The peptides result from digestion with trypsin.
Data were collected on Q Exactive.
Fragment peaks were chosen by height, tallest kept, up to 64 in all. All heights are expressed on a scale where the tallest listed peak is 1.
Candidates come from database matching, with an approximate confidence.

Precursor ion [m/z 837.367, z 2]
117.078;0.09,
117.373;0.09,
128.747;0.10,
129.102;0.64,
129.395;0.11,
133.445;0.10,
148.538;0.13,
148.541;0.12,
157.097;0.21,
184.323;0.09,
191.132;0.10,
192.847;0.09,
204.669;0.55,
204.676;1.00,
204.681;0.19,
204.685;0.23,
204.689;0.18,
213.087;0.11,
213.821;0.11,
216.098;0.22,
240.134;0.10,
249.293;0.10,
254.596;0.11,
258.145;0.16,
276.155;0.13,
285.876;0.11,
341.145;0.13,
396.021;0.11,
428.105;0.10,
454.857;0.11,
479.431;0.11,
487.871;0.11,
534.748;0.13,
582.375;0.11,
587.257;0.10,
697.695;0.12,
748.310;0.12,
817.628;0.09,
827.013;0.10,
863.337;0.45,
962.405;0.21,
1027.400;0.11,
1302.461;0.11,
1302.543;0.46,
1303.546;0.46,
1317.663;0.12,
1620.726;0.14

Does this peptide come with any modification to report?
No.

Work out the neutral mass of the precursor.
Result 1672.719 Da; calc: (m/z − 1.00728) × 2.

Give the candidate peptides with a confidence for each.
GVTNPDQVDNDQDEK
Conf.: confident

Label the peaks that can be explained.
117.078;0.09 unassigned,
117.373;0.09 unassigned,
128.747;0.10 unassigned,
129.102;0.64 a2,
129.395;0.11 unassigned,
133.445;0.10 unassigned,
148.538;0.13 unassigned,
148.541;0.12 unassigned,
157.097;0.21 b2,
184.323;0.09 unassigned,
191.132;0.10 unassigned,
192.847;0.09 unassigned,
204.669;0.55 unassigned,
204.676;1.00 unassigned,
204.681;0.19 unassigned,
204.685;0.23 unassigned,
204.689;0.18 unassigned,
213.087;0.11 unassigned,
213.821;0.11 unassigned,
216.098;0.22 unassigned,
240.134;0.10 b3-H2O,
249.293;0.10 unassigned,
254.596;0.11 unassigned,
258.145;0.16 b3,
276.155;0.13 y2,
285.876;0.11 unassigned,
341.145;0.13 PDQ internal,
396.021;0.11 unassigned,
428.105;0.10 unassigned,
454.857;0.11 unassigned,
479.431;0.11 unassigned,
487.871;0.11 unassigned,
534.748;0.13 unassigned,
582.375;0.11 unassigned,
587.257;0.10 unassigned,
697.695;0.12 unassigned,
748.310;0.12 y6,
817.628;0.09 unassigned,
827.013;0.10 unassigned,
863.337;0.45 y7,
962.405;0.21 y8,
1027.400;0.11 unassigned,
1302.461;0.11 unassigned,
1302.543;0.46 y11,
1303.546;0.46 y11 M+1,
1317.663;0.12 unassigned,
1620.726;0.14 unassigned

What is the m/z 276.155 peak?
The peak at m/z 276.155 is y2: the last 2 residues (EK), charge 1+.

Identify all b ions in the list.
b2 and b3.